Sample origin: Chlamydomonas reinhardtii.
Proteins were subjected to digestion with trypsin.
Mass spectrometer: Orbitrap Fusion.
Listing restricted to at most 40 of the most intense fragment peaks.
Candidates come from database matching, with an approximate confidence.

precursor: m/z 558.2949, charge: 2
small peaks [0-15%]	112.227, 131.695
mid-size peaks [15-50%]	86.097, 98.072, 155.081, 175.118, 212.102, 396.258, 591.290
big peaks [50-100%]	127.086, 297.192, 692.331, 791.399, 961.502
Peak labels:
ion	m/z
y1	175.118
y5	591.290
y6	692.331
y7	791.399
y9	961.502
b2	155.081
b3	212.102
a2	127.086
immonium L/I	86.097
Best match: GPGLVTFGPDR 0.99
Modified residues: none
Theoretical neutral mass: 1114.5771 Da
Precursor error: -1.7 ppm
Share of listed intensity explained: 75%
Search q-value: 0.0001
Protein match: Serine/threonine-protein phosphatase (CHLRE_01g050850v5, A0A2K3E839)
Neutral mass: 1114.575 Da